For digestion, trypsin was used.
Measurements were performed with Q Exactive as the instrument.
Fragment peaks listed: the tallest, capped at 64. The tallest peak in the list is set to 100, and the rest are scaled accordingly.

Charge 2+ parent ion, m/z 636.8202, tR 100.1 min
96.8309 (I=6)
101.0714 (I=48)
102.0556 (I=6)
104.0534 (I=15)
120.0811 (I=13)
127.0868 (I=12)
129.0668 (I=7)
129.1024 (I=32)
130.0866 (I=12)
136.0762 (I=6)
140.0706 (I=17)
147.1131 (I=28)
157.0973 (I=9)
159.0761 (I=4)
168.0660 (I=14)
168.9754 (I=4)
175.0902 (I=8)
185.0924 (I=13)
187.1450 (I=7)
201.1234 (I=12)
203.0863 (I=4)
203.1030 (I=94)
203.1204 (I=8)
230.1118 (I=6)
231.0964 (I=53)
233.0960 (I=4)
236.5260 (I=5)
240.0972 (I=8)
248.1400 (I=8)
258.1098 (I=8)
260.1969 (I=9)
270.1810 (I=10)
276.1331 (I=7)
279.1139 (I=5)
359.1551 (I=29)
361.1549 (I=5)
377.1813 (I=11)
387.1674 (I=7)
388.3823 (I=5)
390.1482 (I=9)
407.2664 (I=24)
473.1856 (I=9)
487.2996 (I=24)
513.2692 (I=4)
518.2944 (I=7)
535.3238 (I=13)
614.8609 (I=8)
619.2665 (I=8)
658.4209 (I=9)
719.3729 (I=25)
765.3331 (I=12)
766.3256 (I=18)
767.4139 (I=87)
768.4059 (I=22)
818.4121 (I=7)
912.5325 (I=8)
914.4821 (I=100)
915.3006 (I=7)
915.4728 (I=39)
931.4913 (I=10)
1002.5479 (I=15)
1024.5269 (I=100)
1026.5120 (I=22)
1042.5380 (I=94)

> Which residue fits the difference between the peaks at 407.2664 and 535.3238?
The distance between the peaks is 128.0574, which fits the residue mass of glutamine (Q), 128.0586.

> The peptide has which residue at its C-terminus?
K, lysine.

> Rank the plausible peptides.
TEQFMTQFLK
Match probability: 0.99

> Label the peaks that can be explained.
y7: 914.4821
y8-H2O: 1024.5269
a2: 203.1030
y8: 1042.5380
y6: 767.4139
b2: 231.0964
imm Q: 101.0714
y1-H2O: 129.1024
b3: 359.1551
y1: 147.1131
y3: 407.2664
imm M: 104.0534
y4: 535.3238
imm F: 120.0811
y1-NH3: 130.0866
internal TQF: 377.1813
y2: 260.1969
internal QF-CO: 248.1400
internal EQ: 258.1098
internal EQ-H2O: 240.0972
y4-NH3: 518.2944
internal QF: 276.1331
internal TQ: 230.1118
imm E: 102.0556
internal MTQ: 361.1549
internal FM: 279.1139
internal MT: 233.0960

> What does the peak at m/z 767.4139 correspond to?
m/z 767.4139 is y6: the last 6 residues (MTQFLK), charge 1+.

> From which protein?
Thiosulfate-binding protein (cysP, P41031, Salmonella typhimurium), residues 180 to 189 (not unique: other genes encoding it, 39).

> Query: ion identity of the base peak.
m/z 914.4821 is due to y7, that is, the last 7 residues (FMTQFLK), charge 1+.

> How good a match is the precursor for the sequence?
Calc. m/z 636.8183, error +3.0 ppm.